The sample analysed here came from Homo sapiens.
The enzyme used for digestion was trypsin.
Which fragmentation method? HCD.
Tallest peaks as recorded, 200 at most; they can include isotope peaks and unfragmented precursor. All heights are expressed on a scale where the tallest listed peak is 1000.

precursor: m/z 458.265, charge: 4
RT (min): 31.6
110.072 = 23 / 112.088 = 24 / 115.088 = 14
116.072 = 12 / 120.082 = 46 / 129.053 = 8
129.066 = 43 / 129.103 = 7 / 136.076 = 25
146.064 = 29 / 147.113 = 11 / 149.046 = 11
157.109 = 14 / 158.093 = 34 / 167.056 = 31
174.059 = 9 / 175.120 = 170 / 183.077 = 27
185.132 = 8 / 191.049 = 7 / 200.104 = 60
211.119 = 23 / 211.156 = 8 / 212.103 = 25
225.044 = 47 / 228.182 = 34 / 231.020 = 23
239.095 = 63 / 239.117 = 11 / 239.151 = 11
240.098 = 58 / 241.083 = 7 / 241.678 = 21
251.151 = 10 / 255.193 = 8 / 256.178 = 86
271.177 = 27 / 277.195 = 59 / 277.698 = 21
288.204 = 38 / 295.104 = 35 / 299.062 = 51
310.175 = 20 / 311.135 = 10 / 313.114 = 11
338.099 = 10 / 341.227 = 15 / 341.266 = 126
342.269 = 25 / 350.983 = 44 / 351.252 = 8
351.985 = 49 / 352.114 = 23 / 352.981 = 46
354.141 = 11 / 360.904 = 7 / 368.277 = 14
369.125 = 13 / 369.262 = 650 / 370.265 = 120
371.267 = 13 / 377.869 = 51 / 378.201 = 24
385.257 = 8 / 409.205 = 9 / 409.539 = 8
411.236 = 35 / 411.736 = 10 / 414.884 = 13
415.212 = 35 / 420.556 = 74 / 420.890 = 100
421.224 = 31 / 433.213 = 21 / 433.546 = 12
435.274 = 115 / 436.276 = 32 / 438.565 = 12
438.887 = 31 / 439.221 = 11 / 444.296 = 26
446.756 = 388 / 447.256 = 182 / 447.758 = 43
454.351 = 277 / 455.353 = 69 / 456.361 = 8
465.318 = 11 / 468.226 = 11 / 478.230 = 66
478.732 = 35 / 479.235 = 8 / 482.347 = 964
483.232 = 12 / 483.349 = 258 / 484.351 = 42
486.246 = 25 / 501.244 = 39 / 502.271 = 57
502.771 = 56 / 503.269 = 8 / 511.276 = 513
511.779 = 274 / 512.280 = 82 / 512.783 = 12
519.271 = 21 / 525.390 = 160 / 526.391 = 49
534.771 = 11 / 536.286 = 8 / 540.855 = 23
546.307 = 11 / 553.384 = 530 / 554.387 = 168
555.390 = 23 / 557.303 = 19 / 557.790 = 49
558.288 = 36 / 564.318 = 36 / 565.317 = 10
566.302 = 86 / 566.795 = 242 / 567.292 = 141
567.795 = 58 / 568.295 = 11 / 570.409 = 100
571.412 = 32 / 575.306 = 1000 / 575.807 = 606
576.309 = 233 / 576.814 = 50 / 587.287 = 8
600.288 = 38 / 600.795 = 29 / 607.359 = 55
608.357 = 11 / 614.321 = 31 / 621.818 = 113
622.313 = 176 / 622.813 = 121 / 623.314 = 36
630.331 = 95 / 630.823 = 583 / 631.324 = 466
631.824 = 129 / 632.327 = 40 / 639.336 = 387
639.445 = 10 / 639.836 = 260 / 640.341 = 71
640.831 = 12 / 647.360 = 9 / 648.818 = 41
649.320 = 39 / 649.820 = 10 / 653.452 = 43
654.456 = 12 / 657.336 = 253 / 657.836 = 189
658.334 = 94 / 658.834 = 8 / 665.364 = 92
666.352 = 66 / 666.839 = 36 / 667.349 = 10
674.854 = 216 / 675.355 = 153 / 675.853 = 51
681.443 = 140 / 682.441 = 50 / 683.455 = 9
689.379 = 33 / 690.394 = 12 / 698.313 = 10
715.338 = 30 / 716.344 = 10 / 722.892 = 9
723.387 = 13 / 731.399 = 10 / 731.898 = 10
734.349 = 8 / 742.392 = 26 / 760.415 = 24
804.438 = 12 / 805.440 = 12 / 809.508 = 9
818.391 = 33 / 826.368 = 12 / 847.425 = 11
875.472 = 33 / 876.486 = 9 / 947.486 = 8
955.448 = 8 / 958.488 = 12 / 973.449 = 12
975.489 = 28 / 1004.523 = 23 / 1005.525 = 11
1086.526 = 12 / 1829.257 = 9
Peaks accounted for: y1 175.120, y2 288.204, y3 435.274, y4 564.318, y5 665.364, y6^2 411.236, y7^2 446.756, y8^2 511.276, y9^2 575.306, y10^2 639.336, y11^2 674.854, y12^2 731.399, b2 256.178, b3 369.262, b3^2 185.132, b4 482.347, b4^2 241.678, b5 553.384, b5^2 277.195, b6 681.443, b6^2 341.227, b7 809.508, y1-H2O 157.109, y1-NH3 158.093, y2-NH3 271.177, y4-H2O 546.307, y6-NH3 804.438, y7-NH3 875.472, y8-NH3 1004.523, y8-H2O^2 502.271, y9-H2O^2 566.302, y9-NH3^2 566.795, y10-H2O^2 630.331, y10-NH3^2 630.823, b2-NH3 239.151, b3-H2O 351.252, b4-NH3 465.318, a2 228.182, a3 341.266, a4 454.351, a5 525.390, a6 653.452, internal-AQ 200.104, immonium R-NH3 112.088, immonium F 120.082, b5^2+i 277.698, a3+i 342.269, b3+i 370.265, b3+2i 371.267, y6^2+i 411.736, y3+i 436.276, y7^2+i 447.256, y7^2+2i 447.758, a4+i 455.353, a4+2i 456.361, b4+i 483.349, b4+2i 484.351, y8-H2O^2+i 502.771, y8-H2O^2+2i 503.269, y8^2+i 511.779, y8^2+2i 512.280, y8^2+3i 512.783, a5+i 526.391, b5+i 554.387, b5+2i 555.390, y4+i 565.317, y9-NH3^2+i 567.292, y9-NH3^2+2i 567.795, y9-NH3^2+3i 568.295, y9^2+i 575.807, y9^2+2i 576.309, y9^2+3i 576.814, y10-NH3^2+i 631.324, y10-NH3^2+2i 631.824, y10-NH3^2+3i 632.327, y10^2+i 639.836, y10^2+2i 640.341, a6+i 654.456, y11^2+i 675.355, y11^2+2i 675.853, b6+i 682.441, y12^2+i 731.898, y6-NH3+i 805.440, y8-NH3+i 1005.525
Suggested sequence: RVLLAQQEARTEFLR, 0.99
Mods: none | Chemical formula: C80H136N26O23 | Explained intensity: 76% | Bonds covered: 13 of 14 | Protein's organism: Homo sapiens | Order not fixed by the main ion series: R1-V2